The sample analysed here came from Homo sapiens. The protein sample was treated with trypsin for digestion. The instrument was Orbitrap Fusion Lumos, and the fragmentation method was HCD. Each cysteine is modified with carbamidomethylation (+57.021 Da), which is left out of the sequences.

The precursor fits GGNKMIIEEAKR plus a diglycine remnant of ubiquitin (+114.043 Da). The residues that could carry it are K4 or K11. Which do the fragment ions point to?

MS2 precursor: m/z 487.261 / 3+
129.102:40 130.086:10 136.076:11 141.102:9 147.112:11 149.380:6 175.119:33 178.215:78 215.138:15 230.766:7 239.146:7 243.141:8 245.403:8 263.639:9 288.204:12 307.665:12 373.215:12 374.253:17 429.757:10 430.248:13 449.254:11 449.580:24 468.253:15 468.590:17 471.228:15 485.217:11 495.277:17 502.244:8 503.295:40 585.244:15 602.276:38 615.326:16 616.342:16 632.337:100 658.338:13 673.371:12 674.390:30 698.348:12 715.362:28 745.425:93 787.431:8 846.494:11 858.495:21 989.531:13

ion(s): y(4) at 503.295, y(5) at 632.337 and y(6) at 745.425 | fits: K4 | does not fit: K11. So it is K4: GGNK[GG]MIIEEAKR.

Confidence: almost certain
Annotated peaks: 175.12: y(1), 374.25: y(3), 503.30: y(4), 632.34: y(5), 745.43: y(6), 373.22: y(6)++, 858.50: y(7), 429.76: y(7)++, 989.53: y(8), 495.28: y(8)++, 616.34: y(9)++, 673.37: y(10)++, 468.25: y(11)+++, 471.23: b(4), 602.28: b(5), 715.36: b(6), 243.14: y(4)-H2O++, 307.67: y(5)-H2O++, 585.24: b(5)-NH3, 468.59: y(11)+++ iso1